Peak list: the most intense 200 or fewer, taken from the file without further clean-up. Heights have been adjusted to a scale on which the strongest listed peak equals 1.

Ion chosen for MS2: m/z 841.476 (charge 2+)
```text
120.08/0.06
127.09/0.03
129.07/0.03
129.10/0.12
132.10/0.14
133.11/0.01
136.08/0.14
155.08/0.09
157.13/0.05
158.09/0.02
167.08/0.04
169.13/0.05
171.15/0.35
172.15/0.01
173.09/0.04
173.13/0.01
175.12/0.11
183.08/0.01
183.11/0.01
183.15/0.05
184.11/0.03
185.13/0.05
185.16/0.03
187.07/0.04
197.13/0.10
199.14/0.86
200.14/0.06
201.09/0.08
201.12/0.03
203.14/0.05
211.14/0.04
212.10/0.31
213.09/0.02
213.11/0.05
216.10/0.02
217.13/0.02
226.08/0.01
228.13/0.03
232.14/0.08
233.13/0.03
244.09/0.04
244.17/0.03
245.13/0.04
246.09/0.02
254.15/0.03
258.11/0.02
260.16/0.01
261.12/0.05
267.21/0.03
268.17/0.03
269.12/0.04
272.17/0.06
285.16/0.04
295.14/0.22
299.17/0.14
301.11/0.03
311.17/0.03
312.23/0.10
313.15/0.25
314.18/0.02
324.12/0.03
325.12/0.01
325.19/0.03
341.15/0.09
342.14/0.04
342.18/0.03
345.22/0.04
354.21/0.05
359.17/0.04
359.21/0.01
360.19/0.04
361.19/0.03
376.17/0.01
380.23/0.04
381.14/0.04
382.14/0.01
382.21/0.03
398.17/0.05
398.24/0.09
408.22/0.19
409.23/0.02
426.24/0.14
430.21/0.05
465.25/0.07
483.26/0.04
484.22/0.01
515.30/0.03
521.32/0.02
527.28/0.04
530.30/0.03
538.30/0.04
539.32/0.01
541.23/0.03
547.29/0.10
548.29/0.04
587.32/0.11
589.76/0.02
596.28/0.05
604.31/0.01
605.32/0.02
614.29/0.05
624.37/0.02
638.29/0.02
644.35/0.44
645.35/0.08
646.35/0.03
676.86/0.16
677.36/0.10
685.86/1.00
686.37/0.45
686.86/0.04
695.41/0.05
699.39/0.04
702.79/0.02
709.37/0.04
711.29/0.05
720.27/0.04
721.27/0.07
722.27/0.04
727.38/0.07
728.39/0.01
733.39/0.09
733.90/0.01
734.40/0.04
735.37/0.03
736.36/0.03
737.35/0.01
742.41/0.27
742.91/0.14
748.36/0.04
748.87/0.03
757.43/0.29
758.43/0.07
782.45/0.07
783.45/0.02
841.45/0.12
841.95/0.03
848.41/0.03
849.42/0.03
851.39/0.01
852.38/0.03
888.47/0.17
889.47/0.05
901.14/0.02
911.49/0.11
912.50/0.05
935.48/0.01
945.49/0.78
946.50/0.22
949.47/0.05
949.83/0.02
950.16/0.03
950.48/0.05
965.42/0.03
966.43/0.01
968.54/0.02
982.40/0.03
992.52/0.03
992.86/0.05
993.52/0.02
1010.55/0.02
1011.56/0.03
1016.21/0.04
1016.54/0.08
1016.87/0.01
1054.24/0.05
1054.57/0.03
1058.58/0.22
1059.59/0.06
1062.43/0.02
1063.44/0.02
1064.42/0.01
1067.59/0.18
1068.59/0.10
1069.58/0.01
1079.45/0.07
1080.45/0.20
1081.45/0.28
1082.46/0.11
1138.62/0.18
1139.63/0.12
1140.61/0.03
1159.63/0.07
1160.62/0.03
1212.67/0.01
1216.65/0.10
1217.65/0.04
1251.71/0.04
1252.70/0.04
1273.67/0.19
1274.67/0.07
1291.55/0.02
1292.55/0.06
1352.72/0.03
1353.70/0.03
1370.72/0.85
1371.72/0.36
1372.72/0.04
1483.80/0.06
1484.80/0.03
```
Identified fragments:
127.09 → int(PG-CO)
155.08 → int(PG)
158.09 → y1-NH3
171.15 → a2
172.15 → a2 M+1
175.12 → y1
183.15 → int(LP-CO)
199.14 → b2
211.14 → int(LP)
212.10 → int(PGG)
213.11 → int(PGG) M+1
216.10 → int(GGT)
228.13 → int(LGG)
232.14 → y2
268.17 → int(LPG)
285.16 → int(LGGG)
299.17 → int(GQL)
312.23 → b3
313.15 → int(PGGT)
325.19 → int(LPGG)
345.22 → y3
426.24 → int(PGGTI)
483.26 → int(PGGTIG)
530.30 → y5
587.32 → y6
624.37 → b7
644.35 → y7
645.35 → y7 M+1
646.35 → y7 M+2
676.86 → y15-H2O++
677.36 → y15-H2O++ M+1
685.86 → y15++
686.37 → y15++ M+1
686.86 → y15++ M+2
742.41 → y16++
742.91 → y16++ M+1
757.43 → y8
758.43 → y8 M+1
888.47 → y9
889.47 → y9 M+1
945.49 → y10
946.50 → y10 M+1
1058.58 → y11
1059.59 → y11 M+1
1159.63 → y12
1160.62 → y12 M+1
1216.65 → y13
1217.65 → y13 M+1
1273.67 → y14
1274.67 → y14 M+1
1352.72 → y15-H2O
1353.70 → y15-NH3
1370.72 → y15
1371.72 → y15 M+1
1372.72 → y15 M+2
1483.80 → y16
1484.80 → y16 M+1
Call: VVLPGGTIGMLGGGQLGR
Conf.: almost certain, 99%
Calculated monoisotopic mass: 1680.9345 Da | Share of listed intensity explained: 58% | Bond coverage: 15 of 17 | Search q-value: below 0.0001 | Protein: N5-carboxyaminoimidazole ribonucleotide synthase (purK, Q1D9C0) | Taxon: Myxococcus xanthus | Order not fixed by the main ion series: G14-Q15

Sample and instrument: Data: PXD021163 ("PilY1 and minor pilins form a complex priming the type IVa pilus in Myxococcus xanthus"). Organism: Myxococcus xanthus DK 1622. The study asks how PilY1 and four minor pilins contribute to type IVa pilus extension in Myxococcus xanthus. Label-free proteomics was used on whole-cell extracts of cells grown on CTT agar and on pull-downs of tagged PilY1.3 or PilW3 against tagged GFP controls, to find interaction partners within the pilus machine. Conditions of this sample: strain: DK1622 derivative. The sample was digested using trypsin. Instrument | Q Exactive.